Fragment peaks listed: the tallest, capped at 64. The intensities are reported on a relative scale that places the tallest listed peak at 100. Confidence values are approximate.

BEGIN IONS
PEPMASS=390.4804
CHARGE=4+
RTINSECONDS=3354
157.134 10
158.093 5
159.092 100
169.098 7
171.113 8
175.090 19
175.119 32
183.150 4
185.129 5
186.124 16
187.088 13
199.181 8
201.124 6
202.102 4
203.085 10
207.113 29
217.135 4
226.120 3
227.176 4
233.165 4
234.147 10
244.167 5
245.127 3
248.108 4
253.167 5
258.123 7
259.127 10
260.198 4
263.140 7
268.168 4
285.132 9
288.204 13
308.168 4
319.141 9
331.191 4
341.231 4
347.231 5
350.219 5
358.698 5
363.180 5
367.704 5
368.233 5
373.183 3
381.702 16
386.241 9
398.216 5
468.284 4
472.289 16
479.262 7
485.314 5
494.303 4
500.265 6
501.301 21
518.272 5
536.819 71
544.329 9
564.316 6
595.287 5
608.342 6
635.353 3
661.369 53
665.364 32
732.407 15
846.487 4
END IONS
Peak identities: 175.12: y1; 288.20: y2; 564.32: y4; 661.37: y5; 331.19: y5++; 846.49: y7; 386.24: b3; 485.31: b4; 158.09: y1-NH3; 479.26: y8-H2O++; 268.17: b2-NH3; 368.23: b3-H2O; 468.28: b4-NH3
First choice: K(cam)VTVVEGKPFELR, 50%; alternatively (cam)-KVTVVEGKPFELR, 40%
Too few site-determining ions to place the modification firmly.
Neutral mass: 1557.892 Da

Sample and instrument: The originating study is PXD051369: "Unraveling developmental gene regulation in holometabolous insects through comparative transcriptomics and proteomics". The sample analysed here came from Bombyx mori. Recorded for this sample: material: whole animal; time: pupa, day 3 post-pupation; stage: pupa. Proteolysis: trypsin. For these measurements the instrument was Orbitrap Exploris 480 and fragmentation was done by HCD.